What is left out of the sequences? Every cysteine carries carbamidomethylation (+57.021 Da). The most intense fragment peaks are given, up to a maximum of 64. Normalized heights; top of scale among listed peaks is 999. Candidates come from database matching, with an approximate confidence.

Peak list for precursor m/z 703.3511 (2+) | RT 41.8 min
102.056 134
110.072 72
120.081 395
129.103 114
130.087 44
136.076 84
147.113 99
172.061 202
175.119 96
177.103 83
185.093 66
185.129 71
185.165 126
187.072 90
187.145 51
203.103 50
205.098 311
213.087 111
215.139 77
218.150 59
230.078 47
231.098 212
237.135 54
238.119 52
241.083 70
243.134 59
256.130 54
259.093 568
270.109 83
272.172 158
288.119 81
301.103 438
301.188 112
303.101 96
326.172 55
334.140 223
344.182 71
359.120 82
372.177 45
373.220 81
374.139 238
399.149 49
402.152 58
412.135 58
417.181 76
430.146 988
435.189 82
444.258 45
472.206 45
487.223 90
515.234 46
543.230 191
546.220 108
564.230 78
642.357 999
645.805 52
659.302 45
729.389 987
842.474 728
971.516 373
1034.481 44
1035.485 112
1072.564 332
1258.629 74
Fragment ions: 175.119 [y1+], 272.172 [y2+], 373.220 [y3+], 444.258 [y4+], 642.357 [y6+], 729.389 [y7+], 842.474 [y8+], 971.516 [y9+], 1072.564 [y10+], 1258.629 [y12+], 205.098 [b2+], 334.140 [b3+], 435.189 [b4+], 564.230 [b5+], 417.181 [b4-H2O+], 546.220 [b5-H2O+], 659.302 [b6-H2O+], 177.103 [a2+], 185.093 [SP internal], 187.072 [GE internal], 203.103 [ET-CO internal], 213.087 [ET-H2O internal], 215.139 [EL-CO internal], 231.098 [ET internal], 243.134 [EL internal], 270.109 [GET-H2O internal], 288.119 [GET internal], 326.172 [TEL-H2O internal], 344.182 [TEL internal], 102.056 [E immonium], 120.081 [F immonium]
Candidates, best first:
  FGETELSPTATPR	99%
PTMs: none
Formula: C61H96N16O22
Explained intensity: 59%
Bond coverage: 11 of 12
Source protein: NFATC2-interacting protein (NFATC2IP, Q8NCF5)
Position in protein: 308-320

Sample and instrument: Source species: Homo sapiens. Sample details: material: kidney tissue; method: LC-MS/MS, Q Exactive HF. Which fragmentation method? HCD.